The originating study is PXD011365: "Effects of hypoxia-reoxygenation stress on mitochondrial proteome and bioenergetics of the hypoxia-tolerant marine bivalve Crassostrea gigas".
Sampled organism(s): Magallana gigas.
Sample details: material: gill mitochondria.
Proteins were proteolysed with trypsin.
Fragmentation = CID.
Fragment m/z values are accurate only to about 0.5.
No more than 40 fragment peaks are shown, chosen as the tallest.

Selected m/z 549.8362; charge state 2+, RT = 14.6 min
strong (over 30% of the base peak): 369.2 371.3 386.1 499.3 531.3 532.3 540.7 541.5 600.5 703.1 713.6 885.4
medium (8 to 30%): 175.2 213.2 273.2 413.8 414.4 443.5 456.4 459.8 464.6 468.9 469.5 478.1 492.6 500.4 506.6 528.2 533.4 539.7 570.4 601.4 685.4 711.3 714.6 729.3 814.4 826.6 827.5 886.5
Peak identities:
175.2: y1
371.3: y3
600.5: y5
713.6: y6
826.6: y7
478.1: y8 2+
506.6: y9 2+
273.2: b3
369.2: b4-NH3
499.3: b5 or y4
540.7: precursor-H2O 2+
601.4: y5 13C
714.6: y6 13C
Possible sequences:
* SGQIITKPVR (confidence 99%)
Mods: none
Calculated monoisotopic mass: 1097.6557 Da
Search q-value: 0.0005
Protein match: VWFA domain-containing protein (A0A8W8N857)
Residues: 222-231
Species: Magallana gigas
Stretches of unproven order: T6-K7, P8-V9